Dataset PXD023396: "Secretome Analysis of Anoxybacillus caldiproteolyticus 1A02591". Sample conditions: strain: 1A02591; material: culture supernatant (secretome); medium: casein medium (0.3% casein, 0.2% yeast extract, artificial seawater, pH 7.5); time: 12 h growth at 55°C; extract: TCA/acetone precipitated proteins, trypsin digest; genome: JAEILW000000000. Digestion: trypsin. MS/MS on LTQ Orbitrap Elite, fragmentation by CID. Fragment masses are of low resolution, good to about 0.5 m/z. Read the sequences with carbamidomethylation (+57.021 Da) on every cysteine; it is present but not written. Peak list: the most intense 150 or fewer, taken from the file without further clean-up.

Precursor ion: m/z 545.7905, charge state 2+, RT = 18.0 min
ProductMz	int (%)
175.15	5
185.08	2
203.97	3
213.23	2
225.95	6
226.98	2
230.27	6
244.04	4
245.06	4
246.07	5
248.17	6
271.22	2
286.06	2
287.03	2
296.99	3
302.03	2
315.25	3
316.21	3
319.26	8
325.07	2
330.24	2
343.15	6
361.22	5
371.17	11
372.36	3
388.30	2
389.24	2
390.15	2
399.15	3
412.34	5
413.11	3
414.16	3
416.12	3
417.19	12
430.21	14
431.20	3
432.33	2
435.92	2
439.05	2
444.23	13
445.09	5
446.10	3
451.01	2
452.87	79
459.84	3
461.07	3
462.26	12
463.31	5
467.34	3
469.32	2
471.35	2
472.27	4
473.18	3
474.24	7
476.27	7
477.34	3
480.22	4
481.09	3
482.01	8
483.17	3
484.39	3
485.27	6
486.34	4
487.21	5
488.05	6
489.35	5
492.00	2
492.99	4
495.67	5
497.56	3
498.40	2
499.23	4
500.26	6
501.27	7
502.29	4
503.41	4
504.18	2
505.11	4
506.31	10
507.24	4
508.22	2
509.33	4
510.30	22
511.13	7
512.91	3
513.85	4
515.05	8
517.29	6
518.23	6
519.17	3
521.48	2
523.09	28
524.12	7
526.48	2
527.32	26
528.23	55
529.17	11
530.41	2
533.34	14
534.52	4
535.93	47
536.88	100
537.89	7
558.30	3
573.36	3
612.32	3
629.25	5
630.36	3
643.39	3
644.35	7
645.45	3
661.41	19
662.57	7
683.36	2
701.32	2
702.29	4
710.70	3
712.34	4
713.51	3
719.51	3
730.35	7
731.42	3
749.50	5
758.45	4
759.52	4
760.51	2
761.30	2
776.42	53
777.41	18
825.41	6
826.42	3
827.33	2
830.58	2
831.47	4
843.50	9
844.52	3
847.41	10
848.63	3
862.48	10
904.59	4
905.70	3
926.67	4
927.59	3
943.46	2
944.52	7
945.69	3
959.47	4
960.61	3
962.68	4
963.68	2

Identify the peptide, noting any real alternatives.
ADKDQATLTK (0.99)

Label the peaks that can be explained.
y2 = 248.17, y3 = 361.22, b4 = 430.21, b4 iso1 = 431.20, y8++ = 452.87, y4 = 462.26, y4 iso1 = 463.31, y9++ = 510.30, y5 = 533.34, y5 iso1 = 534.52, precursor-H2O++ = 536.88, b5 = 558.30, b6-NH3 = 612.32, b6 = 629.25, b6 iso1 = 630.36, y6-H2O = 643.39, y6 = 661.41, y6 iso1 = 662.57, b7-H2O = 712.34, b7 = 730.35, b7 iso1 = 731.42, y7-H2O = 758.45, y7 = 776.42, y7 iso1 = 777.41, b8-H2O = 825.41, b8 = 843.50, b8 iso1 = 844.52, b9 = 944.52, b9 iso1 = 945.69

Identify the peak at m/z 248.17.
The m/z 248.17 peak is y2, meaning the last 2 residues (TK), charge 1+.